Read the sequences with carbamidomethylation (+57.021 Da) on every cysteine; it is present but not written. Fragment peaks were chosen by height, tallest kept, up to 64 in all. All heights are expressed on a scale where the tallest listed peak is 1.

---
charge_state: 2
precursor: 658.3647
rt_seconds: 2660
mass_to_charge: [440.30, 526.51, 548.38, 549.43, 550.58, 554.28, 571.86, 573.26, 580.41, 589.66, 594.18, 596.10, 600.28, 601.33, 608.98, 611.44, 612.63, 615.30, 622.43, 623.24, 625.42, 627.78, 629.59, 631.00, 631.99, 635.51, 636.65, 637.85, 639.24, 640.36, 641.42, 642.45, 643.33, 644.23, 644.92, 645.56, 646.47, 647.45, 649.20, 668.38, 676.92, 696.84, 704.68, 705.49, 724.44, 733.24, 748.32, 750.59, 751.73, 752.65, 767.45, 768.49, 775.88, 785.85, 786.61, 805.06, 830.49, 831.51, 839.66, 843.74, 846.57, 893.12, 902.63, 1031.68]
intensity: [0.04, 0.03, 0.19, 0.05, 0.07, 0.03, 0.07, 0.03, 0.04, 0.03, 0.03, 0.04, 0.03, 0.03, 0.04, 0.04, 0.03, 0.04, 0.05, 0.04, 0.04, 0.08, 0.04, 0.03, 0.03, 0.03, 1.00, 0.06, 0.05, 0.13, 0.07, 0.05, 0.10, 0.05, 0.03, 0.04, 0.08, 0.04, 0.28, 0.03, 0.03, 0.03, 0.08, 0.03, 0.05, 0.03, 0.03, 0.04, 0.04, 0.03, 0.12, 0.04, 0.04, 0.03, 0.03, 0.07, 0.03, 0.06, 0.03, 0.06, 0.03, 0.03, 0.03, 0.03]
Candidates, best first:
#1 [Carbamyl]-IQEAGTEVVKAK [40%]
Peak annotations: b6 = 643.33, b6 13C = 644.23, p-H2O++ = 649.20, y8 = 831.51, y9 = 902.63

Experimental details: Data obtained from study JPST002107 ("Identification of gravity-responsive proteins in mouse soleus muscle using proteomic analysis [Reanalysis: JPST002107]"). The sample analysed here came from Mus musculus. Cleaved with trypsin. Instrument: LTQ Orbitrap Elite, CID. Low-resolution MS/MS; allow 0.5 m/z on fragment masses.